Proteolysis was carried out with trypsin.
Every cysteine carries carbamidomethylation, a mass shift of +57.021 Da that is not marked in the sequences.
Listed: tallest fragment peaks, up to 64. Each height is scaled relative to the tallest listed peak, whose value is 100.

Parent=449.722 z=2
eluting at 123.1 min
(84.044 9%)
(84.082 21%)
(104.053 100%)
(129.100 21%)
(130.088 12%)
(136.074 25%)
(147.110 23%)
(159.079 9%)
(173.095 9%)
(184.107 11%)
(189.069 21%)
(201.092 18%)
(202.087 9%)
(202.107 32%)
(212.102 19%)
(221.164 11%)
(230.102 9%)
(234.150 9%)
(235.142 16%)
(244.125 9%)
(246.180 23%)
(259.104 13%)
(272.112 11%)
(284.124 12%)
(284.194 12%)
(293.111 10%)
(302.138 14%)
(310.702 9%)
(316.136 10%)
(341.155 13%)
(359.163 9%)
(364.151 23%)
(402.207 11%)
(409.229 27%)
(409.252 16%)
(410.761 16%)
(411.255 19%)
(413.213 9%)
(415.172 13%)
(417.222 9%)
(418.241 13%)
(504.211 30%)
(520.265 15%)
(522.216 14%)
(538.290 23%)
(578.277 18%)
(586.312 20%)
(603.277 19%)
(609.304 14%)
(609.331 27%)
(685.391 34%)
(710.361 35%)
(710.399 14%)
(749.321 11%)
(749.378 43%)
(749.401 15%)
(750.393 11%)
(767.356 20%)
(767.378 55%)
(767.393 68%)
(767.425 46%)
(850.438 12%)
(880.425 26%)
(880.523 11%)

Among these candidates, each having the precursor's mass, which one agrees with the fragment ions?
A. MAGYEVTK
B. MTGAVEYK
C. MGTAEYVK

C

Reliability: 99%
Interpreted peaks: M immonium (104.053), y7 (767.393), y7-H2O (749.378), y6 (710.361), y5 (609.331), Y immonium (136.074), y1 (147.110), y2 (246.180), int. AEY (364.151), y4 (538.290), y1-H2O (129.100), b2 (189.069), K-NH3 immonium (84.082), y3 (409.252), y4-H2O (520.265), int. TAE (302.138), y1-NH3 (130.088), int. TAE-H2O (284.124), y7-NH3 (750.393), b3-H2O (272.112), E-H2O immonium (84.044)